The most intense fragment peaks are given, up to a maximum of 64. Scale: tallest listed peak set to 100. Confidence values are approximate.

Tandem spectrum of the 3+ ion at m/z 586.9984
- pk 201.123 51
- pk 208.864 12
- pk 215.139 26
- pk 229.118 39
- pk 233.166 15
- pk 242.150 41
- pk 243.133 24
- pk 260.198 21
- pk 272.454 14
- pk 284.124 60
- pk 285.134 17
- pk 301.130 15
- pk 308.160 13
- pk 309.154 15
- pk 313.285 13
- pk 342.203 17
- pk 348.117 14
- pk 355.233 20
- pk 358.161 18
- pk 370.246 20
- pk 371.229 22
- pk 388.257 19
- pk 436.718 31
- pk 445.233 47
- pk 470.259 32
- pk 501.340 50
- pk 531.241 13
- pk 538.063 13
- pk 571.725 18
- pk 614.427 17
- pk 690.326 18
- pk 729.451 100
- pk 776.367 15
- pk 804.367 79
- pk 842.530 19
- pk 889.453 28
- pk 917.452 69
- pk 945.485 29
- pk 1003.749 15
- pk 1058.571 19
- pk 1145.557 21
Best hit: LEFHYNLLDILQIK 99%
Modifications: none
Formula: C84H131N19O22
Theoretical neutral mass: 1757.9716 Da
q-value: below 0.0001
From protein: Translocation and assembly module TamB C-terminal domain-containing protein (CT0208, Q8KFW2)
Location: 1158-1171
Precursor neutral mass: 1757.973 Da
Order taken from the database: L1-E2, F3-Y5, I13-K14
Marked peaks:
201.123 internal-LD-CO
215.139 a2
229.118 internal-LD
242.150 internal-LQ
243.133 b2
260.198 y2
285.134 internal-FH
301.130 internal-HY
342.203 internal-LLD
355.233 internal-ILQ
370.246 y3-H2O
371.229 y3-NH3
388.257 y3
470.259 internal-DILQ
501.340 y4
614.427 y5
690.326 b5
729.451 y6
804.367 b6
842.530 y7
889.453 a7
917.452 b7
1145.557 b9

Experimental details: This sample is of Chlorobaculum tepidum TLS origin. Experimental condition: material: whole cell lysate; time: 40 hours post incubation. For digestion, trypsin was used. MS2 fragmentation method: HCD.